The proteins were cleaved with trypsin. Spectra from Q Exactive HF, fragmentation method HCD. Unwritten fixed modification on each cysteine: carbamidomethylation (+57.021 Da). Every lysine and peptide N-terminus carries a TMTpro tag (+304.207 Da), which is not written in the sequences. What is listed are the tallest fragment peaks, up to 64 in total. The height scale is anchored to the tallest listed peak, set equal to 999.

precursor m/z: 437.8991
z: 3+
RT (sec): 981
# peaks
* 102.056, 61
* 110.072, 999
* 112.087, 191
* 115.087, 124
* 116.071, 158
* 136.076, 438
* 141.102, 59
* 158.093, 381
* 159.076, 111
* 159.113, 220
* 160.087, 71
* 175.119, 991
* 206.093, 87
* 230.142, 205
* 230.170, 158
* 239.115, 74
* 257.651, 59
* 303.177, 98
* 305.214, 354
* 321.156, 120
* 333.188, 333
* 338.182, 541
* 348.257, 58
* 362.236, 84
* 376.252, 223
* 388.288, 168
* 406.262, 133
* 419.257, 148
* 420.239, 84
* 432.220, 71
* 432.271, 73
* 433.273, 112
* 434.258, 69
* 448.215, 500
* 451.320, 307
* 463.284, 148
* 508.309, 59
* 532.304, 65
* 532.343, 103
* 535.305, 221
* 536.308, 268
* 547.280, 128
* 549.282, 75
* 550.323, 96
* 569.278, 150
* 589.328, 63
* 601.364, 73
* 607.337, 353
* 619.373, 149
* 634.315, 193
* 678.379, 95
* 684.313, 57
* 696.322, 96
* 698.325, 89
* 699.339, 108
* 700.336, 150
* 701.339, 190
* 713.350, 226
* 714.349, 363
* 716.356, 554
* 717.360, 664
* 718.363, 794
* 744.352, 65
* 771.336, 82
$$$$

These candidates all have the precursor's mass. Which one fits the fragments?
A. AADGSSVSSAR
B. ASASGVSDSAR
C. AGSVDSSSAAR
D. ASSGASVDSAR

D fits best. b and y ions that find a matching peak: 3 for A, 7 for B, 4 for C and 9 for D.

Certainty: 0.99
Assignments:
175.12 y_1
333.19 y_3
448.22 y_4
547.28 y_5
634.32 y_6
376.25 b_1
463.28 b_2
607.34 b_4
678.38 b_5
158.09 y_1-NH3
532.30 b_3-H2O
589.33 b_4-H2O
348.26 a_1
432.22 p-NH3 3+
112.09 R-NH3 immonium
305.21 whole tag